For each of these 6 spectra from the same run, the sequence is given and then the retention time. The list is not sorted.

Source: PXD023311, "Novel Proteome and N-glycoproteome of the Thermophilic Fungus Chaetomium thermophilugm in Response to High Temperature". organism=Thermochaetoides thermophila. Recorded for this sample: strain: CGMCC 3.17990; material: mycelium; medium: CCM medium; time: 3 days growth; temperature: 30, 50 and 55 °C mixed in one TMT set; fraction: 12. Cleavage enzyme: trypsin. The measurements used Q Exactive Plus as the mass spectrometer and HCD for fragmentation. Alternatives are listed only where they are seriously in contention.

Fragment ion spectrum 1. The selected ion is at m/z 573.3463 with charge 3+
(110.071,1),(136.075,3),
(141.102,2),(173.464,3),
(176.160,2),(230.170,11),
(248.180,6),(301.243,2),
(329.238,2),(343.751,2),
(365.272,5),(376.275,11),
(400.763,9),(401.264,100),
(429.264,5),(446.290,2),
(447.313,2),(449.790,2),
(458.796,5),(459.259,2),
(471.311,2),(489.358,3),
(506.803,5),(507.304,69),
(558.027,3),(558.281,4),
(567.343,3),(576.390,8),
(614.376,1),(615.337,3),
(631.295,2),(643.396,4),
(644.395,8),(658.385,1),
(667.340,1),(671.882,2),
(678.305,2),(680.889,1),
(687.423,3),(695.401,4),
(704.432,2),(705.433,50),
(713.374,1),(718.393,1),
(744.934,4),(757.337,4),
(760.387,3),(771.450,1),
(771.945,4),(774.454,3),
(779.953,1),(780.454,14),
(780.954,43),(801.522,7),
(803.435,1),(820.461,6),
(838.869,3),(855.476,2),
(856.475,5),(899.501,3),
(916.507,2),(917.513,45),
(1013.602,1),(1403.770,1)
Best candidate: [TMT6plex]-VK[TMT6plex]DPN[Deamidated]ESIK[TMT6plex] (prob. 99%)
Peak annotations: whole tag at 230.170, a1 at 301.243, b1 at 329.238, b2++ at 343.751, y1 at 376.275, b3++ at 401.264, b4++ at 449.790, y6++ at 459.259, y2 at 489.358, b5++ at 507.304, precursor-H2O+++ at 567.343, y3 at 576.390, b7++ at 615.337, b8++ at 671.882, y4-H2O at 687.423, y8++ at 695.401, y4 at 705.433, b3 at 801.522, y5-NH3 at 803.435, y5 at 820.461, y6-H2O at 899.501, y6 at 917.513, b5 at 1013.602
Elution time: 13.9 minutes

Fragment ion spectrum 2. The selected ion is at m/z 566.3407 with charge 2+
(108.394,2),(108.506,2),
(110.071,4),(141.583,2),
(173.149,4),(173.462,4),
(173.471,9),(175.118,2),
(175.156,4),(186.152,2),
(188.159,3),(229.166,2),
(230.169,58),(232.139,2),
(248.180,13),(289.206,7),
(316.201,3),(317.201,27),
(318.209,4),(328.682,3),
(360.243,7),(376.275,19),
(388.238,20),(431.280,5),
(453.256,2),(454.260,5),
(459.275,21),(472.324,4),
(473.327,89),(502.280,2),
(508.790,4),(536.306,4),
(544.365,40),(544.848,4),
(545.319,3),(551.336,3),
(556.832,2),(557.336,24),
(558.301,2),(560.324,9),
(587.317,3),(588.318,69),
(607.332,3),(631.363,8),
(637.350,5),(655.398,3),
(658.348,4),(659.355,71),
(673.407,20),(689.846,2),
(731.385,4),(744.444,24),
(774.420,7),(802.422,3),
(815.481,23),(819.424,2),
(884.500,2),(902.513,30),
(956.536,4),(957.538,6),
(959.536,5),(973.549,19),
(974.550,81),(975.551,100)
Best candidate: [TMT6plex]-SAAEAPK[TMT6plex] (prob. 99%)
Peak annotations: whole tag at 230.169, a1 at 289.206, b1 at 317.201, a2 at 360.243, y1 at 376.275, b2 at 388.238, a3 at 431.280, b3 at 459.275, y2 at 473.327, y3 at 544.365, precursor-H2O++ at 557.336, a4 at 560.324, b4 at 588.318, a5 at 631.363, y4-H2O at 655.398, b5 at 659.355, y4 at 673.407, y5 at 744.444, y6 at 815.481
Elution time: 8.8 minutes

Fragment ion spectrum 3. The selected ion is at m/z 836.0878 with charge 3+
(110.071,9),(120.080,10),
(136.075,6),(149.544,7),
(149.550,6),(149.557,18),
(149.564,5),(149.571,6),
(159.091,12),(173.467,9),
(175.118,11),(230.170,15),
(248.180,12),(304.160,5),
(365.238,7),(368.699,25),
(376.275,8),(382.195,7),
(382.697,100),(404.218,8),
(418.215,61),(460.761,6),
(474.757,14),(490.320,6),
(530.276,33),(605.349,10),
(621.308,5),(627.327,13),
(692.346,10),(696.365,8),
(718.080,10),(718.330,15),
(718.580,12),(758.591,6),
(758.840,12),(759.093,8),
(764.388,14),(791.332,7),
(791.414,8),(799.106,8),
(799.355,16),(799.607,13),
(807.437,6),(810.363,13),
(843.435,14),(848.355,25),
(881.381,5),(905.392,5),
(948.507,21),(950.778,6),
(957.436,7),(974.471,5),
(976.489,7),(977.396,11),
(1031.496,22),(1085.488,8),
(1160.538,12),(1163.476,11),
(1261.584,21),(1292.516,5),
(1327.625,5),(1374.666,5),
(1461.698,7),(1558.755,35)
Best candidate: [TMT6plex]-DNAPHALPSLTEGMFGYSLTR (prob. 99%)
Peak annotations: imm. H at 110.071, imm. F at 120.080, imm. Y at 136.075, y1 at 175.118, whole tag at 230.170, b5++ at 382.697, b6++ at 418.215, b7++ at 474.757, b3 at 530.276, b4 at 627.327, y6 at 696.365, b5 at 764.388, y7 at 843.435, b7 at 948.507, y8 at 974.471, y9 at 1031.496, y10 at 1160.538, y11 at 1261.584, y12 at 1374.666, y13 at 1461.698, y14 at 1558.755
Elution time: 29.2 minutes

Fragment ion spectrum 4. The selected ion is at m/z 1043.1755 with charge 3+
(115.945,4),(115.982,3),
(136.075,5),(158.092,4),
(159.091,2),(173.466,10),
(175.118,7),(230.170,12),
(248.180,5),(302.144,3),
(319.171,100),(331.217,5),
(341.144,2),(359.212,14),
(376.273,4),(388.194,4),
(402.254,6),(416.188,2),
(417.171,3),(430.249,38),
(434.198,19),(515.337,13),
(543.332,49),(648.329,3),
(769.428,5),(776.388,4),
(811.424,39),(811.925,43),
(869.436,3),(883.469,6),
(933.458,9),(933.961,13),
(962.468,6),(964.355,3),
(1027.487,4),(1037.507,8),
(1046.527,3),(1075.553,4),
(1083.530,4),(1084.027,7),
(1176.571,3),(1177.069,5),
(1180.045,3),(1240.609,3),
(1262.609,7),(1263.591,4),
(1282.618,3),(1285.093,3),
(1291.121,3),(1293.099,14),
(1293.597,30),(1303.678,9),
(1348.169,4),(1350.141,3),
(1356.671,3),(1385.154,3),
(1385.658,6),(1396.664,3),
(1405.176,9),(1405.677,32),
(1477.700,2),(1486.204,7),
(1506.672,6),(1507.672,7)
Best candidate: [TMT6plex]-EAIPENYTDEDIRNYLWQTLN[Deamidated]SGR (prob. 99%)
Peak annotations: imm. Y at 136.075, y1-NH3 at 158.092, imm. W at 159.091, y1 at 175.118, whole tag at 230.170, y3-NH3 at 302.144, y3 at 319.171, a1 at 331.217, int(PEN) at 341.144, b1 at 359.212, a2 at 402.254, y4-H2O at 416.188, y4-NH3 at 417.171, b2 at 430.249, y4 at 434.198, a3 at 515.337, b3 at 543.332, y6 at 648.329, b5 at 769.428, y7 at 776.388, y13++ at 811.424, y13++ isotope at 811.925, b6 at 883.469, y15++ at 933.458, y15++ isotope at 933.961, y8 at 962.468, precursor-NH3+++ at 1037.507, b7 at 1046.527, y9 at 1075.553, b16++ at 1083.530, b16++ isotope at 1084.027, b17++ at 1176.571, b17++ isotope at 1177.069, y19++ at 1180.045, b9 at 1262.609, b19-NH3++ at 1282.618, b19++ at 1291.121, y21++ at 1293.099, y21++ isotope at 1293.597, y23++ at 1385.154, y23++ isotope at 1385.658, b21-NH3++ at 1396.664, b21++ at 1405.176, b11 at 1506.672, b11 isotope at 1507.672
Elution time: 32.1 minutes

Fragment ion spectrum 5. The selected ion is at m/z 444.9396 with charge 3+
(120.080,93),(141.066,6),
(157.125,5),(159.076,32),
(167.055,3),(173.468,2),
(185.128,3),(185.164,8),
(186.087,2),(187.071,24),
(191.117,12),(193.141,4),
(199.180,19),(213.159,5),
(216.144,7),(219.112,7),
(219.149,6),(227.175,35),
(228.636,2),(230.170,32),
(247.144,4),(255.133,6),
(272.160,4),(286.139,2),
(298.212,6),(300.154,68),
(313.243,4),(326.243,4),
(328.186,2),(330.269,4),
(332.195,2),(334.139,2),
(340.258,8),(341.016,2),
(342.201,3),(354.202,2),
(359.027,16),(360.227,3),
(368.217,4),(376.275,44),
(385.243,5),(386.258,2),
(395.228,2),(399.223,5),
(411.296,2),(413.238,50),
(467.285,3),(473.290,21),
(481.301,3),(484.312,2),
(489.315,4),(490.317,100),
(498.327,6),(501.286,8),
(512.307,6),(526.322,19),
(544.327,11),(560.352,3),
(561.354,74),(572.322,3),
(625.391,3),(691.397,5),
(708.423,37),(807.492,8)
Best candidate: DALLLVFANK[TMT6plex] (prob. 99%)
Peak annotations: imm. F at 120.080, a2 at 159.076, int(AL) at 185.128, int(LV-CO) at 185.164, int(AN) at 186.087, b2 at 187.071, int(FA-CO) at 191.117, int(LL-CO) at 199.180, int(LV) at 213.159, int(FA) at 219.112, int(VF-CO) at 219.149, int(LL) at 227.175, whole tag at 230.170, int(VF) at 247.144, a3 at 272.160, int(ALL) at 298.212, b3 at 300.154, int(LLV) at 326.243, int(LLL) at 340.258, int(LVF) at 360.227, y1 at 376.275, a4 at 385.243, b4-H2O at 395.228, int(ALLL) at 411.296, b4 at 413.238, y2-NH3 at 473.290, y2 at 490.317, a5 at 498.327, b5 at 526.322, y3-NH3 at 544.327, y3 at 561.354, b6 at 625.391, y4-NH3 at 691.397, y4 at 708.423, y5 at 807.492
Elution time: 32.8 minutes

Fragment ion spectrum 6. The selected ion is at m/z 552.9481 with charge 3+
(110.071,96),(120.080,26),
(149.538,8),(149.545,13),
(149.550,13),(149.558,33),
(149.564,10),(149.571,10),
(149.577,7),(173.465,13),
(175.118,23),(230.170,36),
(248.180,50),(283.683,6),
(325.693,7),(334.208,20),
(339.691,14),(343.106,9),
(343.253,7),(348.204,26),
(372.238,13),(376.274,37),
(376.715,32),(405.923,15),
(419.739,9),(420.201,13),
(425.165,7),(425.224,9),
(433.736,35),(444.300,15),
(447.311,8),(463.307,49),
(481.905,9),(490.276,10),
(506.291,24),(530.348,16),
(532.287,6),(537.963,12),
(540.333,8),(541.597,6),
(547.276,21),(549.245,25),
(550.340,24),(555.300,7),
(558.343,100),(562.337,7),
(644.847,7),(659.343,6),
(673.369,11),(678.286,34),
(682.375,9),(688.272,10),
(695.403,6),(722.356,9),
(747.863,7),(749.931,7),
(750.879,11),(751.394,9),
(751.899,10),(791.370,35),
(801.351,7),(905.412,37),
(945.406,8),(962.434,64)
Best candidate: [TMT6plex]-LTNHGNLEENMR (prob. 99%)
Peak annotations: imm. H at 110.071, y1 at 175.118, whole tag at 230.170, b4-NH3++ at 339.691, b1 at 343.253, b4++ at 348.204, b5++ at 376.715, y3 at 420.201, b6-NH3++ at 425.224, b6++ at 433.736, b2 at 444.300, b7++ at 490.276, a3 at 530.348, b3-H2O at 540.333, precursor-NH3+++ at 547.276, y4 at 549.245, b3 at 558.343, y5 at 678.286, b4 at 695.403, y6 at 791.370, y7 at 905.412, y8-NH3 at 945.406, y8 at 962.434
Elution time: 13.0 minutes